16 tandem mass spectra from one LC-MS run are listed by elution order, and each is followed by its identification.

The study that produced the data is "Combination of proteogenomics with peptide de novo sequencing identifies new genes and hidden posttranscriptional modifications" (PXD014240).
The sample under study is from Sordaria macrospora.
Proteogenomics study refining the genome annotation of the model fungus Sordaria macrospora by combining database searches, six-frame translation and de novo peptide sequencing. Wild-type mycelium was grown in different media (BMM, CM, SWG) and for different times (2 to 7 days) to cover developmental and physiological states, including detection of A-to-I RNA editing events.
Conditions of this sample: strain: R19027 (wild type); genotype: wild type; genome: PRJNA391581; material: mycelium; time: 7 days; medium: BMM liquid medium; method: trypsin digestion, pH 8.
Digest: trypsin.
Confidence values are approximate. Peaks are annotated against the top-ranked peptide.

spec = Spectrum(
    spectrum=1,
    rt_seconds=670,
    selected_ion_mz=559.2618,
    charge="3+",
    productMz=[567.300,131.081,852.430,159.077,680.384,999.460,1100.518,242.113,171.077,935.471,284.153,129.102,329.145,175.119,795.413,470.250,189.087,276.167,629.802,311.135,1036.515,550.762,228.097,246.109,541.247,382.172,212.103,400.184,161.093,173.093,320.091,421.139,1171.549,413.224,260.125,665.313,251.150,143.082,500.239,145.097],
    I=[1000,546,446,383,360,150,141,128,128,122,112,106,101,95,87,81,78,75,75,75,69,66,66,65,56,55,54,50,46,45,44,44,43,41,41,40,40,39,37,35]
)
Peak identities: 175.119: y1, 276.167: y2, 413.224: y3, 470.250: y4, 567.300: y5, 284.153: y5^2, 680.384: y6, 795.413: y7, 852.430: y8, 999.460: y9, 500.239: y9^2, 1100.518: y10, 550.762: y10^2, 1171.549: y11, 629.802: y12^2, 665.313: y13^2, 159.077: b2, 246.109: b3, 935.471: y9-CH4SO, 1036.515: y10-CH4SO, 228.097: b3-H2O, 329.145: b4-H2O, 400.184: b5-H2O, 131.081: a2, 145.097: int(TA-CO), 161.093: int(ST-CO), 171.077: int(ST-H2O), 173.093: int(TA), 189.087: int(ST), 242.113: int(AST-H2O), 260.125: int(AST), 320.091: int(M[+15.9949]GD), 421.139: int(TM[+15.9949]GD)
Match: SASTASATM[+15.9949]GDLPGHTR
Confidence: very strong, 99%
From protein: Uncharacterized protein (SMACR_07684, A0A8S9A3W4); Protein positions: 450-466; Organism: Sordaria macrospora

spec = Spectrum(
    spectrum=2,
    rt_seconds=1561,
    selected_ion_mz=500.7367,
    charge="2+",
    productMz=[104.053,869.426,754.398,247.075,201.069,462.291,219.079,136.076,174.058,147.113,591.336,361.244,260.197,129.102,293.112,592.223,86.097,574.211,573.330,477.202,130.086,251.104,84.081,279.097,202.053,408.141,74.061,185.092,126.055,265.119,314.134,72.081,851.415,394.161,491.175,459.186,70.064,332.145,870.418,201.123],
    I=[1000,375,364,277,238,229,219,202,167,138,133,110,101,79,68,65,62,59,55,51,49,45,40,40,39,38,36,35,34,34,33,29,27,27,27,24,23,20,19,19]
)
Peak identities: 147.113: y1, 260.197: y2, 361.244: y3, 462.291: y4, 591.336: y5, 754.398: y6, 869.426: y7, 247.075: b2, 129.102: y1-H2O, 130.086: y1-NH3, 573.330: y5-H2O, 851.415: y7-H2O, 219.079: a2, 251.104: int(DY-CO), 265.119: int(YE-CO), 279.097: int(DY), 293.112: int(YE), 314.134: int(ETT-H2O), 332.145: int(ETT), 394.161: int(YET), 408.141: int(DYE), 74.061: imm(T), 84.081: imm(K-NH3), 86.097: imm(L/I), 104.053: imm(M), 136.076: imm(Y)
Match: MDYETTLK
Confidence: very strong, 99%
From protein: Xaa-Pro aminopeptidase (SMACR_04549, A0A8S8ZHE1); Protein positions: 36-43; Organism: Sordaria macrospora

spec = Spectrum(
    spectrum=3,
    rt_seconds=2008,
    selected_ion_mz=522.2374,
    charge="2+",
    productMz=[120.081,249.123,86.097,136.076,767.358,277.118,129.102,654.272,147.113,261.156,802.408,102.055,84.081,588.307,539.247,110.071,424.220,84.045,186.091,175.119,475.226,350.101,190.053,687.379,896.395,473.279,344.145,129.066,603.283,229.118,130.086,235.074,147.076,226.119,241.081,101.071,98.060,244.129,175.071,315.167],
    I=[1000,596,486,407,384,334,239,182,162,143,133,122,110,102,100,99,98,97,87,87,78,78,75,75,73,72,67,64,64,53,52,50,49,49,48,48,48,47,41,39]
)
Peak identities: 147.113: y1, 261.156: y2, 424.220: y3, 539.247: y4, 654.272: y5, 767.358: y6, 896.395: y7, 277.118: b2, 129.102: y1-H2O, 130.086: y1-NH3, 244.129: y2-NH3, 249.123: a2, 229.118: int(ID), 344.145: int(IDD), 84.045: imm(E-H2O), 84.081: imm(K-NH3), 86.097: imm(L/I), 102.055: imm(E), 120.081: imm(F), 136.076: imm(Y)
Match: FEIDDYNK
Confidence: very strong, 99%

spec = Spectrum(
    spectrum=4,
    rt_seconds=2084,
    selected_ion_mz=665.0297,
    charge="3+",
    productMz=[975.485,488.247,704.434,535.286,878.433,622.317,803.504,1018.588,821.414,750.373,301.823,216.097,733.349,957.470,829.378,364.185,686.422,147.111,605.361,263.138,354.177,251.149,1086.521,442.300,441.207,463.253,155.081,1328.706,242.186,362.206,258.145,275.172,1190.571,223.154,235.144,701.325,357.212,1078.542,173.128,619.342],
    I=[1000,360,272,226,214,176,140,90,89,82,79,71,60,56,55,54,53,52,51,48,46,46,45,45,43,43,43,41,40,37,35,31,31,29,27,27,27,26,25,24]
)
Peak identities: 147.111: y1, 275.172: y2, 535.286: y4, 622.317: y5, 750.373: y6, 821.414: y7, 878.433: y8, 975.485: y9, 488.247: y9^2, 1190.571: y11, 242.186: b2, 442.300: b4, 605.361: b5, 704.434: b6, 803.504: b7, 1018.588: b9, 258.145: y2-NH3, 733.349: y6-NH3, 957.470: y9-H2O, 1086.521: y10-NH3, 686.422: b6-H2O, 155.081: int(PG), 216.097: int(SQ), 235.144: int(VY-CO), 263.138: int(VY), 354.177: int(QPGA), 362.206: int(VYV), 364.185: int(TVY), 441.207: int(PGAQS), 463.253: int(TVYV)
Match: LKTVYVVSQPGAQSPYQK
Confidence: very strong, 99%
From protein: NADH-cytochrome b5 reductase (SMACR_03076, A0A8S8ZR34); Protein positions: 247-264; Organism: Sordaria macrospora

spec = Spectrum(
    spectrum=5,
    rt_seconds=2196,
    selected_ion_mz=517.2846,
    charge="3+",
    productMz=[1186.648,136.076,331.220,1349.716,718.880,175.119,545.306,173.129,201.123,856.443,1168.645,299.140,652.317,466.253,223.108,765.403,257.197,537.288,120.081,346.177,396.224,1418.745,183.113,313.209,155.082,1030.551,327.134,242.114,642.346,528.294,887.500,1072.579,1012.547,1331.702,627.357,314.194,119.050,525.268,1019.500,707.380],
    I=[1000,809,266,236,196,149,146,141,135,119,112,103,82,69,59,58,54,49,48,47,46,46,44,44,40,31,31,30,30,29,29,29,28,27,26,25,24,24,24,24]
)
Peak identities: 175.119: y1, 331.220: y2, 1186.648: y11, 396.224: y11^3, 1349.716: y12, 718.880: y13^2, 201.123: b2, 313.209: y2-H2O, 314.194: y2-NH3, 528.294: y4-NH3, 627.357: y5-NH3, 1072.579: y10-NH3, 1168.645: y11-H2O, 1331.702: y12-H2O, 1418.745: y13-H2O, 183.113: b2-H2O, 346.177: b3-H2O, 173.129: a2, 155.082: int(PG), 242.114: int(PGS), 136.076: imm(Y)
Match: ISYPGSSTLVVDRR
Confidence: strong, 90%
From protein: Pre-mRNA-splicing factor (SMACR_02141, A0A8S8ZTB4); Protein positions: 386-399; Organism: Sordaria macrospora

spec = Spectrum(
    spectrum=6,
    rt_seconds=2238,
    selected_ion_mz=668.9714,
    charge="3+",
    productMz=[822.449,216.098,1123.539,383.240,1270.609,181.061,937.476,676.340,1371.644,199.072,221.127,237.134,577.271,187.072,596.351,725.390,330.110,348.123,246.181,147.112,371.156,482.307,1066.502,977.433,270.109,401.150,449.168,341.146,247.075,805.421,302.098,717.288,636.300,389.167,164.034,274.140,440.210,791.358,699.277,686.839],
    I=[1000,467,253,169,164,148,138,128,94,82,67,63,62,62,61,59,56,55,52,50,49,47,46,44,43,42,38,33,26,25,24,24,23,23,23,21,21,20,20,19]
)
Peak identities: 147.112: y1, 246.181: y2, 383.240: y3, 482.307: y4, 596.351: y5, 725.390: y6, 822.449: y7, 937.476: y8, 1066.502: y9, 1123.539: y10, 1270.609: y11, 1371.644: y12, 216.098: b2, 805.421: y7-NH3, 199.072: b2-NH3, 330.110: b3-NH3, 717.288: b7-H2O, 187.072: int(GE), 237.134: int(VH), 247.075: int(MD), 274.140: int(TAT), 302.098: int(GED), 341.146: int(PEN), 348.123: int(MDT), 389.167: int(DTAT), 449.168: int(FGED), 577.271: int(PENVH), 676.340: int(PENVHV)
Match: SQMDTATFGEDPENVHVK
Confidence: very strong, 99%
From protein: Carboxymethylenebutenolidase (SMACR_07279, A0A8S8ZN25); Protein positions: 203-220; Organism: Sordaria macrospora

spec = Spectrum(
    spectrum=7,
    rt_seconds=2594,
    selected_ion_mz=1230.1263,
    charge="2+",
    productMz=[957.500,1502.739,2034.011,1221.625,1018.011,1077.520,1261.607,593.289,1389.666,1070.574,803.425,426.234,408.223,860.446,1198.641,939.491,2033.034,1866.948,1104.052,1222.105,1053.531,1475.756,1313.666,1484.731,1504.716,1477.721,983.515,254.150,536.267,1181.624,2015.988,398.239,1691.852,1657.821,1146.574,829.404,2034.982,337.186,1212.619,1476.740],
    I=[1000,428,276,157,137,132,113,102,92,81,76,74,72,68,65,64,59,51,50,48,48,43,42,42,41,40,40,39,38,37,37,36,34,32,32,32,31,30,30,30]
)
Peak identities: 536.267: y5, 593.289: y6, 803.425: y8, 860.446: y9, 957.500: y10, 1070.574: y11, 1198.641: y12, 1313.666: y13, 1476.740: y14, 1691.852: y16, 2034.011: y20, 254.150: b3, 426.234: b5, 983.515: b11, 1146.574: b12, 1261.607: b13, 1389.666: b14, 1502.739: b15, 1866.948: b19, 939.491: y10-H2O, 1181.624: y12-NH3, 2015.988: y20-H2O, 337.186: b4-H2O, 408.223: b5-H2O, 1484.731: b15-H2O, 398.239: a5
Match: PGVTAPSGTSKYDQIPGPLGSQSSK
Confidence: very strong, 99%
From protein: Putative trihydroxynaphthalene reductase (tih, A7DWM6); Protein positions: 2-26; Organism: Sordaria macrospora

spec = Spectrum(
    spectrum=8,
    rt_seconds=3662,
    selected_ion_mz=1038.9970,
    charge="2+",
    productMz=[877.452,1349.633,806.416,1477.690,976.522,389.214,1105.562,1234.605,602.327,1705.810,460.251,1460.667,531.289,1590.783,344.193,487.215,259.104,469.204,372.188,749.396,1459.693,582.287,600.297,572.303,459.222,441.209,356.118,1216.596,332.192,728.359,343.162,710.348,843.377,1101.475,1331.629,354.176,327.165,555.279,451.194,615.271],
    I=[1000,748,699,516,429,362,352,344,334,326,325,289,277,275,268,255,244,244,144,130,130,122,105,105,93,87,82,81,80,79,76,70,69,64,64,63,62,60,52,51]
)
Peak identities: 332.192: y4, 389.214: y5, 460.251: y6, 531.289: y7, 602.327: y8, 749.396: y9, 806.416: y10, 877.452: y11, 976.522: y12, 1105.562: y13, 1234.605: y14, 1349.633: y15, 1477.690: y16, 1590.783: y17, 1705.810: y18, 259.104: b4, 372.188: b5, 487.215: b6, 600.297: b7, 728.359: b8, 843.377: b9, 1101.475: b11, 1216.596: y14-H2O, 1331.629: y15-H2O, 1459.693: y16-H2O, 1460.667: y16-NH3, 354.176: b5-H2O, 469.204: b6-H2O, 582.287: b7-H2O, 710.348: b8-H2O, 344.193: a5, 459.222: a6, 572.303: a7, 343.162: int(GGID)
Match: SGGGIDLQDEEVAGFAAAGGGAK
Confidence: very strong, 99%
From protein: LAA1-like C-terminal TPR repeats domain-containing protein (SMACR_01948, A0A8S8ZKV3); Protein positions: 1275-1297; Organism: Sordaria macrospora

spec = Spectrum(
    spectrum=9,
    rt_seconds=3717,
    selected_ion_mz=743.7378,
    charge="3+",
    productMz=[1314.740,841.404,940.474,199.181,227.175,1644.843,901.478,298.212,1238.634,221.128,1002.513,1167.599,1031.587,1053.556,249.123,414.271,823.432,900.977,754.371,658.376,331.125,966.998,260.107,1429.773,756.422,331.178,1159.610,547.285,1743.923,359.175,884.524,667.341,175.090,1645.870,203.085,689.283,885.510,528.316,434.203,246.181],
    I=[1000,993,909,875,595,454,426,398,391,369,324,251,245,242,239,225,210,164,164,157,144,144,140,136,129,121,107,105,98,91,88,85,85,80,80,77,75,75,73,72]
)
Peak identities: 246.181: y2, 414.271: y4, 528.316: y5, 756.422: y7, 884.524: y8, 1031.587: y9, 1314.740: y12, 1429.773: y13, 1644.843: y15, 1743.923: y16, 900.977: y17^2, 227.175: b2, 298.212: b3, 199.181: a2, 175.090: int(AM-CO), 203.085: int(AM), 260.107: int(AMG), 331.125: int(SQD), 359.175: int(AMGV)
Match: LIAMGVSQDPSVFKEVNPAVK
Confidence: very strong, 99%
From protein: Septin-type G domain-containing protein (SMACR_00919, A0A8S8ZRU6); Protein positions: 352-372; Organism: Sordaria macrospora
Likely co-fragmented peptide: TFANLVSSSLYER/2 at m/z 743.88, with 249.123: b2, 434.203: b4, 547.285: b5, 667.341: y5, 754.371: y6, 841.404: y7, 940.474: y8, 1053.556: y9, 1167.599: y10, 1238.634: y11

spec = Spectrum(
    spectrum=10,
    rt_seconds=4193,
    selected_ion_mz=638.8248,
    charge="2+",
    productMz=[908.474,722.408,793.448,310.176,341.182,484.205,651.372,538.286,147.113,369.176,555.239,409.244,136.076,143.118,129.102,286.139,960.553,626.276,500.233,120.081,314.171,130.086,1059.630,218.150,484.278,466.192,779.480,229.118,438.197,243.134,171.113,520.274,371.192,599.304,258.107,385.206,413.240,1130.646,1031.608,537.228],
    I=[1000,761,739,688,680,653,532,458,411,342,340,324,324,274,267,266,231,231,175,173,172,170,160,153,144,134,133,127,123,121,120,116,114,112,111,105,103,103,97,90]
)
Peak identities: 147.113: y1, 310.176: y2, 409.244: y3, 538.286: y4, 651.372: y5, 722.408: y6, 793.448: y7, 908.474: y8, 369.176: b4, 484.205: b5, 555.239: b6, 626.276: b7, 129.102: y1-H2O, 130.086: y1-NH3, 520.274: y4-H2O, 466.192: b5-H2O, 537.228: b6-H2O, 341.182: a4, 143.118: int(GL-CO), 171.113: int(GL), 229.118: int(LD), 243.134: int(IE), 258.107: int(DAA), 286.139: int(GLD), 314.171: int(AIE), 371.192: int(LDAA), 385.206: int(AAIE), 413.240: int(AIEV), 136.076: imm(Y)
Match: [-17.0265]-QSGLDAAIEVYK
Confidence: very strong, 99%
From protein: Pre-mRNA-processing factor 39 (SMACR_04574, A0A8S9A5R6); Protein positions: 395-406; Organism: Sordaria macrospora

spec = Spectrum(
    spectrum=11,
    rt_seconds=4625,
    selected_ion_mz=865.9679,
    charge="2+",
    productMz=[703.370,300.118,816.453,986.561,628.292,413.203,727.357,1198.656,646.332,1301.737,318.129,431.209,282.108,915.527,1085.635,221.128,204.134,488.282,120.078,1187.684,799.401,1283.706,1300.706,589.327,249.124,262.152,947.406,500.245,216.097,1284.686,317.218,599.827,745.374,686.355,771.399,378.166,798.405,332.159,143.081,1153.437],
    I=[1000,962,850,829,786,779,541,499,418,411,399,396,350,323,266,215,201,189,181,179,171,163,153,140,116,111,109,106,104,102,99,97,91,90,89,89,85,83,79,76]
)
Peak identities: 204.134: y2, 317.218: y3, 488.282: y5, 589.327: y6, 703.370: y8, 816.453: y9, 915.527: y10, 986.561: y11, 1085.635: y12, 1300.706: y14, 318.129: b3, 431.209: b4, 745.374: b7, 686.355: y8-NH3, 1283.706: y14-NH3, 300.118: b3-H2O, 413.203: b4-H2O, 628.292: b6-H2O, 727.357: b7-H2O, 798.405: b8-H2O, 216.097: int(NT)
Match: [+42.0106]-SSTINTVAVLGGTGNLGK
Confidence: very strong, 99%
From protein: NmrA-like domain-containing protein (SMACR_07474, A0A8S8ZJ84); Protein positions: 2-19; Organism: Sordaria macrospora

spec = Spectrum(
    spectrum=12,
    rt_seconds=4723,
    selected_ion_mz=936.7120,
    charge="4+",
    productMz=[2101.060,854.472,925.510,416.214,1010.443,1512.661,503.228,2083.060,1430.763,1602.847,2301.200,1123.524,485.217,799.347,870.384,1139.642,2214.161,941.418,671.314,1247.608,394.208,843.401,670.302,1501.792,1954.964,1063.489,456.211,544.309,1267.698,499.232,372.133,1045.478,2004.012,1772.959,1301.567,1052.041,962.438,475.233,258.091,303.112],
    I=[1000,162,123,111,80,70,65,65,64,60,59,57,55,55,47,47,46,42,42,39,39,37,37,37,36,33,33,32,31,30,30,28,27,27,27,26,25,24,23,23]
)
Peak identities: 416.214: y4, 544.309: y5, 854.472: y8, 925.510: y9, 1139.642: y11, 1267.698: y12, 1430.763: y13, 1501.792: y14, 1602.847: y15, 1772.959: y17, 2004.012: y19, 2101.060: y20, 2214.161: y21, 2301.200: y22, 303.112: b3, 503.228: b5, 843.401: b9, 1301.567: b13, 2083.060: y20-H2O, 372.133: b4-H2O, 485.217: b5-H2O, 1512.661: b16-H2O, 475.233: a5, 258.091: int(PC[+57.0215]), 456.211: int(PSGVD), 499.232: int(PC[+57.0215]AGL)
Match: AC[+57.0215]ASLPSGVDVDEAASIPC[+57.0215]AGLTAYQTIAPNVKPGDK
Confidence: very strong, 99%
From protein: Enoyl reductase (ER) domain-containing protein (SMACR_05628, A0A8S8ZIR0); Protein positions: 125-161; Organism: Sordaria macrospora

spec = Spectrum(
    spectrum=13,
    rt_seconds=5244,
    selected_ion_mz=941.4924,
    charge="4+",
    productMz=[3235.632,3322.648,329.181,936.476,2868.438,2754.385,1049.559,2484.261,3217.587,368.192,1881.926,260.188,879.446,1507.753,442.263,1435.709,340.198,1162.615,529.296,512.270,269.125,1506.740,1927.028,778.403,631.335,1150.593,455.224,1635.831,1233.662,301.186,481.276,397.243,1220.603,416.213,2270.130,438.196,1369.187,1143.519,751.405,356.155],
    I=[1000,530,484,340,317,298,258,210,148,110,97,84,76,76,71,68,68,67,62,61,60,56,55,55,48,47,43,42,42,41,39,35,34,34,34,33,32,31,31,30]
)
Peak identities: 631.335: y6, 778.403: y7, 879.446: y8, 936.476: y9, 1049.559: y10, 2484.261: y23, 2754.385: y26, 329.181: b3, 442.263: b4, 529.296: b5, 1369.187: y26-NH3^2, 512.270: b5-NH3, 1162.615: b12-H2O, 301.186: a3, 269.125: int(PGN), 356.155: int(SPGN), 368.192: int(PGNV), 481.276: int(PGNVL)
Match: TNLLSPGNVLGNVSQIDDYKKGSEAILGTFANADLK
Confidence: strong, 90%
From protein: NAD(P)-binding protein (SMACR_08709, A0A8S8ZPM6); Protein positions: 196-231; Organism: Sordaria macrospora

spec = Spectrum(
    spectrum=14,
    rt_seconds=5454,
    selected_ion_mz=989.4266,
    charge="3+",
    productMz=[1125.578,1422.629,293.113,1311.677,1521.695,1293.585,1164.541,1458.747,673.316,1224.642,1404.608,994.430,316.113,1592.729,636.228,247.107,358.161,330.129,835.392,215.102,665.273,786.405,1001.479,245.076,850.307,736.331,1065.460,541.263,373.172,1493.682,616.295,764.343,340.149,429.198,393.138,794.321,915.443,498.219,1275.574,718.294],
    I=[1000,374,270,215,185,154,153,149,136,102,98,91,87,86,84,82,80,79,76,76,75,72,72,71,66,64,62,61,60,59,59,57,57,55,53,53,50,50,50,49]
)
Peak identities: 245.076: b2, 358.161: b3, 429.198: b4, 1001.479: b9, 1164.541: b10, 1293.585: b11, 1422.629: b12, 1521.695: b13, 1592.729: b14, 293.113: y2-H2O, 340.149: b3-H2O, 498.219: b5-H2O, 1275.574: b11-H2O, 1404.608: b12-H2O, 316.113: int(DAE), 330.129: int(DVD), 373.172: int(EKD), 393.138: int(DYN)
Match: EDLASLEKDYEEVAGDYNDVDVDAEY
Confidence: strong, 90%
From protein: Tubulin alpha chain (SMACR_04628, A0A8S9A4Y9); Protein positions: 429-454; Organism: Sordaria macrospora

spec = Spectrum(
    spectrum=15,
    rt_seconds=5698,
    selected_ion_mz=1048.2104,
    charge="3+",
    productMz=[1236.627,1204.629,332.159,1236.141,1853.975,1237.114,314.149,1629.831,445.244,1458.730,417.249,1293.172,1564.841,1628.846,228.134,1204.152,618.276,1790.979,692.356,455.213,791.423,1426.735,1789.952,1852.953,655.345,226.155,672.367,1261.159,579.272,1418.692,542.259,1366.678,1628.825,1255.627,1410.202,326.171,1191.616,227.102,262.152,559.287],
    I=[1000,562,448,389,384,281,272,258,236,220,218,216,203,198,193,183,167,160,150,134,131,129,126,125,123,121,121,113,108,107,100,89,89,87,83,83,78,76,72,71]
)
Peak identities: 262.152: y2, 579.272: y5, 692.356: y6, 791.423: y7, 1255.627: y11, 1418.692: y12, 1628.825: y14, 1853.975: y16, 228.134: b2, 559.287: b5, 672.367: b6, 1564.841: y14-CH4SO, 542.259: b5-NH3, 655.345: b6-NH3, 314.149: int(PSF-H2O), 326.171: int(PEV), 332.159: int(PSF), 445.244: int(PSFL), 455.213: int(PEVE), 618.276: int(PEVEY)
Match: LNPSFLPEVEYPKPLYGM[+15.9949]FLVITSESR
Confidence: strong, 90%
From protein: NAD-specific glutamate dehydrogenase (SMACR_01896, A0A8S8ZTD9); Protein positions: 554-580; Organism: Sordaria macrospora

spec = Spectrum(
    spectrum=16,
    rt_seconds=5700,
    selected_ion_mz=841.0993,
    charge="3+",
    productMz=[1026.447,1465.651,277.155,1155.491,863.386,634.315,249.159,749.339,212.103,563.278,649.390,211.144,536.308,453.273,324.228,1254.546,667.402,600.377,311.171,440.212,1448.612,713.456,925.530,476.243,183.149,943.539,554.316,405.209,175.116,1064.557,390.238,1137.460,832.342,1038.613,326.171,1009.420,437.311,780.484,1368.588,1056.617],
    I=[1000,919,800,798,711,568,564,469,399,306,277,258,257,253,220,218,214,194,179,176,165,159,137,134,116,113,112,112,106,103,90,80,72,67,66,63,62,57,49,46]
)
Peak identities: 175.116: y1, 405.209: y3, 476.243: y4, 563.278: y5, 634.315: y6, 749.339: y7, 863.386: y8, 1026.447: y9, 1155.491: y10, 1254.546: y11, 1368.588: y12, 1465.651: y13, 277.155: b2, 390.238: b3, 600.377: b5, 713.456: b6, 943.539: b8, 1056.617: b9, 1009.420: y9-NH3, 1137.460: y10-H2O, 1448.612: y13-NH3, 925.530: b8-H2O, 1038.613: b9-H2O, 249.159: a2, 183.149: int(LP-CO), 211.144: int(LP), 212.103: int(PN), 311.171: int(PNV), 324.228: int(LPL), 437.311: int(LPLI), 440.212: int(PNVE), 453.273: int(PLIE), 554.316: int(PLIET), 667.402: int(PLIETL)
Match: LYLPLIETLPNVEYNDASATER
Confidence: very strong, 99%
From protein: Phosphatidate cytidylyltransferase, mitochondrial (SMACR_01181, A0A8S8ZY13); Protein positions: 377-398; Organism: Sordaria macrospora